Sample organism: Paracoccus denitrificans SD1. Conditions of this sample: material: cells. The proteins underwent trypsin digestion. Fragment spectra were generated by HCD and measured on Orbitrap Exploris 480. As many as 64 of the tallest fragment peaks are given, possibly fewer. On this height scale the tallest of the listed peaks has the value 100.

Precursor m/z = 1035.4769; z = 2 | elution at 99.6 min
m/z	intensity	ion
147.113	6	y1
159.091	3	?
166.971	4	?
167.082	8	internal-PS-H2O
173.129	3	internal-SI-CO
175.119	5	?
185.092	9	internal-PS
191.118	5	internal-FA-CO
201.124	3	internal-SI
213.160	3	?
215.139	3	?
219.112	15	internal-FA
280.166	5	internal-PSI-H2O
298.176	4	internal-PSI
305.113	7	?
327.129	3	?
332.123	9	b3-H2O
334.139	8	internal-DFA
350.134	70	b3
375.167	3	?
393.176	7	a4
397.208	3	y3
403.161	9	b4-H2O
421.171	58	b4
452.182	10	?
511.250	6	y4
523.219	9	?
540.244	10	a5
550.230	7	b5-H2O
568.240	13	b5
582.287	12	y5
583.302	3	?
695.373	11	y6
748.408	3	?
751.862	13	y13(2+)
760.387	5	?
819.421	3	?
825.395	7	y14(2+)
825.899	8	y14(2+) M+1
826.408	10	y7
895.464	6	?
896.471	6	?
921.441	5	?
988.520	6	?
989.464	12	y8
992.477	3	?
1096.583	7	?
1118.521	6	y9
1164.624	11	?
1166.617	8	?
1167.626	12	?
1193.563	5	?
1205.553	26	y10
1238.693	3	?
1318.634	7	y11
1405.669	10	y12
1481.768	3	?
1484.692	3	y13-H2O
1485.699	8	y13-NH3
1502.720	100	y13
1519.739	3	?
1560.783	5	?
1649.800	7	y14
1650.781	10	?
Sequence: SDFAFPSISEYMLANSYK
Estimated confidence: 99%
Modifications: none; Elemental formula: C95H136N20O30S; Theoretical neutral mass: 2068.9452 Da; Mass error: -2.9 ppm; Share of listed intensity explained: 76%; Organism: Paracoccus denitrificans; Observed mass: 2068.939 Da; Order not fixed by the main ion series: S1-F3, S16-Y17